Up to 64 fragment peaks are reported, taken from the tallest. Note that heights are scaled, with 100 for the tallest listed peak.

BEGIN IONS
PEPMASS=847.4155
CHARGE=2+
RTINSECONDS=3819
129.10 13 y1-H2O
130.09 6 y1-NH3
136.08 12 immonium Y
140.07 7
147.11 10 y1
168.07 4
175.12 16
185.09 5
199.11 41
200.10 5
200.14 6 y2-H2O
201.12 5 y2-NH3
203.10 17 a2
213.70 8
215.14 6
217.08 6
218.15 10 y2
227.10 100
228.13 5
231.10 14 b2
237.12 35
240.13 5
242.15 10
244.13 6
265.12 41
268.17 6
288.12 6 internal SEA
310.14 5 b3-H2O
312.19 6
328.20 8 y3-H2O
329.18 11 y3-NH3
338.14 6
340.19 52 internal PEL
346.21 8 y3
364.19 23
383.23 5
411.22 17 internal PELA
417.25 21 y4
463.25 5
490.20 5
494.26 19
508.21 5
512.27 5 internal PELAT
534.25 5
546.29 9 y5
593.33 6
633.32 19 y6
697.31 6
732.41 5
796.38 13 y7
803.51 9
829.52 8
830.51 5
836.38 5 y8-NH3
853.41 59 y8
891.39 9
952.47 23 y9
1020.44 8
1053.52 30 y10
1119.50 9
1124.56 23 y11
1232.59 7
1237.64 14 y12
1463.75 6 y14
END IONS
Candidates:
- TEPELATVGYSEAQAK (secure, 99%)
Modified residues: none; Precursor mass error: -2.5 ppm; Backbone bonds with an ion: 13 of 15; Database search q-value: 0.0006; Precursor neutral mass: 1692.816 Da; Order not fixed by the main ion series: T1-E2, P3-E4

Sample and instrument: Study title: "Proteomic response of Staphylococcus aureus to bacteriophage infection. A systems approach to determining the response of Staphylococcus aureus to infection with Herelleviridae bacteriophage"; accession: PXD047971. The sample under study is from Staphylococcus aureus. Sample details: strain: SA191REV (sequence type 239); material: cells; medium: LB. Proteins were digested with trypsin. The peptides were measured on Q Exactive HF.